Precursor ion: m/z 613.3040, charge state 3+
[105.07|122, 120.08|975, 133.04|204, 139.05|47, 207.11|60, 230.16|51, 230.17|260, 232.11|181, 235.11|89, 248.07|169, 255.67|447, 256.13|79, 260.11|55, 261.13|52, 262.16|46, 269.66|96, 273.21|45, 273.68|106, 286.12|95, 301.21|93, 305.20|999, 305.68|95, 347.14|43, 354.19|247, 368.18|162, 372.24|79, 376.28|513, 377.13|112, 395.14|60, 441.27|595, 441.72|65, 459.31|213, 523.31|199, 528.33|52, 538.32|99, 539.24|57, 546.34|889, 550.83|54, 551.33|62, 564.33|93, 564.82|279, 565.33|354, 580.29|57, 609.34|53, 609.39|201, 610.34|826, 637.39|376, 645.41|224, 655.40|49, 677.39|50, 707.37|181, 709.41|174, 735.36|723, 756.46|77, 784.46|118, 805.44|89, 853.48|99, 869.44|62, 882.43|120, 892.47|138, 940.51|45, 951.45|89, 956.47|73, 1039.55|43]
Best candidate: [TMT6plex]-AAS[Phospho]PVFSC[Carbamidomethyl]VSM[Oxidation]K[TMT6plex]
Estimated confidence: confident
Modifications: a TMT 6/10/11-plex tag on the N-terminus, phosphorylation on S3, carbamidomethylation on C8, oxidation on M11 and a TMT 6/10/11-plex tag on K12; Formula: C71[13C]8H131N16[15N]2O25PS2; Error: -1.0 ppm; Matched intensity: 68%; Cleavages seen: 10 of 11; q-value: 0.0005; Measured neutral mass: 1836.890 Da; Order not fixed by the main ion series: P4-V5
Peak identities: F immonium = 120.08 | y3-CH4SO = 546.34 | y3 = 610.34 | b5 = 735.36 | b3-H3PO4 = 441.27 | y1 = 376.28 | b5-H3PO4 = 637.39 | cleaved tag = 230.17 | y4-CH4SO = 645.41 | y2-CH4SO = 459.31 | C(cam) immonium = 133.04 | y2 = 523.31 | a5 = 707.37 | int C[Carbamidomethyl]V-CO = 232.11 | y4 = 709.41 | int SC[Carbamidomethyl] = 248.07 | y6-CH4SO = 892.47 | b6 = 882.43 | b6-H3PO4 = 784.46 | int FSC[Carbamidomethyl]-H2O = 377.13 | y3-CH4SO^2 = 273.68 | b4-H3PO4 = 538.32 | y3^2 = 305.68 | b1 = 301.21 | b7-H2O = 951.45 | y5-CH4SO = 805.44 | int FS = 235.11 | b2 = 372.24 | y6 = 956.47 | y5 = 869.44 | int FS-CO = 207.11 | int FSC[Carbamidomethyl] = 395.14 | b3 = 539.24 | int C[Carbamidomethyl]V = 260.11 | y2-CH4SO^2 = 230.16 | y2^2 = 262.16 | a1 = 273.21 | int SC[Carbamidomethyl]V = 347.14 | y7-CH4SO = 1039.55

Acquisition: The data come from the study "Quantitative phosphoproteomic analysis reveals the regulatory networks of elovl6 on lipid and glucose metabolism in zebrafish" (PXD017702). Sample origin: Danio rerio. Liver lysis in 8 M urea, trypsin digestion, TMT labelling and pooling, high-pH reverse-phase fractionation into 6 fractions, IMAC phosphopeptide enrichment; nanoLC (EASY-nLC 1000) Q Exactive Plus DDA, HCD. Proteolytic enzyme: trypsin. Precursors were fragmented using HCD; instrument: Q Exactive Plus.